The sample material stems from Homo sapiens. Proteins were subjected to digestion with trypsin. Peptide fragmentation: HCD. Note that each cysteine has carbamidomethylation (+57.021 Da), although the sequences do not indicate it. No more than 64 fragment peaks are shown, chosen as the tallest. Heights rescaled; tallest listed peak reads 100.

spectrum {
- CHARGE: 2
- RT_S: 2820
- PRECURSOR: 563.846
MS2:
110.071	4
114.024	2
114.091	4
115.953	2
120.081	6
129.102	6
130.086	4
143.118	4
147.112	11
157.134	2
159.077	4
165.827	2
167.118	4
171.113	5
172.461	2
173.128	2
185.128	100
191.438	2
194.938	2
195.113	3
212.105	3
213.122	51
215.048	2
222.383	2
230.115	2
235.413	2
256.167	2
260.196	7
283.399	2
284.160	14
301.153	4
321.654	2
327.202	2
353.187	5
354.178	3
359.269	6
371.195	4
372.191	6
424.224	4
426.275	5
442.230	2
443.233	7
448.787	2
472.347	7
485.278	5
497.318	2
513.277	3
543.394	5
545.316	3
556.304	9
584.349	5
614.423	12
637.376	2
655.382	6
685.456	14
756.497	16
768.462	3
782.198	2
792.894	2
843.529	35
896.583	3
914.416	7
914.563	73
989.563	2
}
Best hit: (ac)-AVASAAAALVLK
How sure: firm
Other contenders: none
Modified residues: acetylation on the N-terminus
Molecular formula: C51H91N13O15
Intensity explained: 77%
Bonds covered: 10 of 11
Source protein: Talin-1 (TLN1, Q9Y490)
Organism: Homo sapiens
Measured neutral mass: 1125.677 Da
Annotated peaks:
y1-H2O: 129.102
y1-NH3: 130.086
internal-VA-CO: 143.118
y1: 147.112
internal-AS: 159.077
internal-VA: 171.113
a2: 185.128
b2-H2O: 195.113
internal-ASA-H2O: 212.105
b2: 213.122
internal-ASA: 230.115
a3: 256.167
y2: 260.196
b3: 284.160
internal-AAAL: 327.202
b4-H2O: 353.187
y3: 359.269
b4: 371.195
b5-H2O: 424.224
b5: 442.230
y10-H2O 2+: 448.787
y4: 472.347
y5: 543.394
y6: 614.423
y7: 685.456
y8: 756.497
y9: 843.529
y10: 914.563